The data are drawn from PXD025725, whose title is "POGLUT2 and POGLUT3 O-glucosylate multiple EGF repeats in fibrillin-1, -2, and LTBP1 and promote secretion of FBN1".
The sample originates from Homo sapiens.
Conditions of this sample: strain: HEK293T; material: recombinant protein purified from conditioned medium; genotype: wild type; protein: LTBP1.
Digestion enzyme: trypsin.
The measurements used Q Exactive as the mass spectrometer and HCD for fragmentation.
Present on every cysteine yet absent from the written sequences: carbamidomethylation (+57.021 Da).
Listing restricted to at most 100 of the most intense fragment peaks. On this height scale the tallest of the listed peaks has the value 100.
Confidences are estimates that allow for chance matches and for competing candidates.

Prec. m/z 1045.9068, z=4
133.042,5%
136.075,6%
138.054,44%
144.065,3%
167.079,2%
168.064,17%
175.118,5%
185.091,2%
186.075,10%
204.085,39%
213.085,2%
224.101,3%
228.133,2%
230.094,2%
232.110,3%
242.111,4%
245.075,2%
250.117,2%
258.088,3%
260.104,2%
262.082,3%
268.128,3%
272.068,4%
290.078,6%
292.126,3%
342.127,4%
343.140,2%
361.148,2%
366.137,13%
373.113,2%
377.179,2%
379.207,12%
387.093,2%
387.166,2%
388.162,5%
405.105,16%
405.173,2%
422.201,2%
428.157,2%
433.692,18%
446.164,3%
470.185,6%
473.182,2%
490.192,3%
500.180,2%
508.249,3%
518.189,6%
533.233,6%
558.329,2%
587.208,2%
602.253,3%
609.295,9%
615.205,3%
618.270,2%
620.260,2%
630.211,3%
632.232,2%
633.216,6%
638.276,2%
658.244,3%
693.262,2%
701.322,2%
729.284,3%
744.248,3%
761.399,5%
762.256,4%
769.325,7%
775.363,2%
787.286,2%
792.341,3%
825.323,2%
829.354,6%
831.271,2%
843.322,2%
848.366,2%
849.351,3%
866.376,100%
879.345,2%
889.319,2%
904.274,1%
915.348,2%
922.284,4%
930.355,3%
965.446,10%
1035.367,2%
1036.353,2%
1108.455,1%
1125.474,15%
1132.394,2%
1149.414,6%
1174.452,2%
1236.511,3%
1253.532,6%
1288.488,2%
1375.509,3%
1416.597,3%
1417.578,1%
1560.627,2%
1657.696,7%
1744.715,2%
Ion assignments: y1 175.118, y3 379.207, y4 508.249, y5 609.295, y6 769.325, y7 866.376, y7²⁺ 433.692, y8 965.446, y9 1125.474, y10 1253.532, y11 1416.597, y14 1657.696, y14²⁺ 829.354, b2 290.078, b3 405.105, b4 518.189, b5 633.216, b6 762.256, b7 922.284, b8 1035.367, b9 1149.414, y7-H2O 848.366, y7-NH3 849.351, y9-NH3 1108.455, y10-NH3 1236.511, y10-H2O²⁺ 618.270, b2-H2O 272.068, b3-H2O 387.093, b4-H2O 500.180, b5-H2O 615.205, b6-H2O 744.248, b7-H2O 904.274, b9-NH3 1132.394, a1 133.042, a2 262.082, a4 490.192, int. PS-H2O 167.079, int. PS 185.091, int. PD 213.085, int. SPG-H2O 224.101, int. LN 228.133, int. CP-CO 230.094, int. CV-CO 232.110, int. SPG 242.111, int. ED 245.075, int. CP 258.088, int. CV 260.104, int. YQ 292.126, int. PDE 342.127, int. CPD 373.113, int. CLN 388.162, int. PGSY 405.173, int. PSTC 446.164, int. PDEQ 470.185, int. EDID 473.182, int. PGSYQ 533.233, int. PDEQC 630.211, int. PSTCPD 658.244, int. PGSYQC 693.262, int. PDEQCV 729.284, immonium Y 136.075
ID: CEDIDECLNPSTCPDEQCVNSPGSYQCVPCTEGFR
ID confidence: confident, 99%
Precursor error: -8.1 ppm
Matched intensity: 65%
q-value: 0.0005
From protein: Latent-transforming growth factor beta-binding protein 1 (LTBP1, Q14766)
Organism: Homo sapiens
Neutral mass: 4179.598 Da
Stretches of unproven order: C1-E2, P10-S21, P22-S24, G33-F34